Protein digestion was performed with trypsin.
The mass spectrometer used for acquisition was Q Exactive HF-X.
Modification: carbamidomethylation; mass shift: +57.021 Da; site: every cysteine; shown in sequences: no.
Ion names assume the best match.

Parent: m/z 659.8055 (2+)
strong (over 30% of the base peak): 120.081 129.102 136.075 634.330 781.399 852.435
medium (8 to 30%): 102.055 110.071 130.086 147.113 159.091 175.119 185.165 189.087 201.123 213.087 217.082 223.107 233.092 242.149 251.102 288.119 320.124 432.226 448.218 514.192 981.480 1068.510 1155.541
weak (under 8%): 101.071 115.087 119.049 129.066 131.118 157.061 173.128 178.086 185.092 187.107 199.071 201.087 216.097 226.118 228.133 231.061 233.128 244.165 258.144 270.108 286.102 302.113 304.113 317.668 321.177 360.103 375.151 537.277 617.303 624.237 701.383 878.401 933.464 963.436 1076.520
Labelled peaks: 102.055 Imm-E, 120.081 Imm-F, 136.075 Imm-Y, 175.119 y(1), 189.087 internal-SE-28, 199.071 internal-SE-18, 201.087 internal-EA, 216.097 internal-TN, 217.082 internal-SE, 223.107 a(2), 233.092 b(2)-18, 251.102 b(2), 270.108 internal-SEA-18, 286.102 internal-SSE-18, 288.119 internal-SEA, 304.113 internal-SSE, 317.668 y(5)^2, 320.124 b(3)-18, 375.151 internal-SSEA, 537.277 y(4), 617.303 y(5)-17, 634.330 y(5), 781.399 y(6), 852.435 y(7), 981.480 y(8), 1068.510 y(9), 1155.541 y(10)
Suggested sequence: YSSEAFPTNFR
Conf.: firm, 99%
Mods: none
Cleavages seen: 8 of 10
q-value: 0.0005
Precursor neutral mass: 1317.596 Da
Specificity: one end was not made by the enzyme
Order not fixed by the main ion series: T8-F10